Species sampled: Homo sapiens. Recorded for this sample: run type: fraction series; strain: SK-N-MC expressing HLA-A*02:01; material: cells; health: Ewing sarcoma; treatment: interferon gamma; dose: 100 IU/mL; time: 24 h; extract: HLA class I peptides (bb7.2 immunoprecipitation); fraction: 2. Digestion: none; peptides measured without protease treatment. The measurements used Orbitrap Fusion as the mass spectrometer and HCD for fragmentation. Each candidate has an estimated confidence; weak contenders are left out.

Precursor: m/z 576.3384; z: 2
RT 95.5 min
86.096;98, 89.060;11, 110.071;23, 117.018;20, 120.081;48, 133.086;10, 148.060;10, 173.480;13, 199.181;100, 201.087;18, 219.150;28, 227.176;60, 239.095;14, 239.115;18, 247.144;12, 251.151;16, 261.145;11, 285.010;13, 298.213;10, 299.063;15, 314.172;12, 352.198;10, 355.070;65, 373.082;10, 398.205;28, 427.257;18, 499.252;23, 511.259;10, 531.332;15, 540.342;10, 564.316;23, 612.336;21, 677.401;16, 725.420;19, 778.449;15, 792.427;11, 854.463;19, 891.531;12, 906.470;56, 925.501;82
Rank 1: LLAELLTHLE
P(correct): 99%
Alternatives: none
Modified residues: none
Elemental formula: C53H90N12O16
Bond coverage: 8 of 9
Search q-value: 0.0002
Protein: FAST kinase domain-containing protein 4 (TBRG4, Q969Z0)
Protein positions: 203-212
What each peak is: immonium L/I at 86.10; immonium H at 110.07; y1 at 148.06; a2 at 199.18; int. AE at 201.09; b2 at 227.18; int. TH at 239.12; int. HL at 251.15; y2 at 261.15; b3 at 298.21; int. LAE at 314.17; int. LTH at 352.20; y3 at 398.21; b4 at 427.26; y4 at 499.25; b5 at 540.34; y5 at 612.34; y6 at 725.42; y7 at 854.46; b8 at 891.53; y8 at 925.50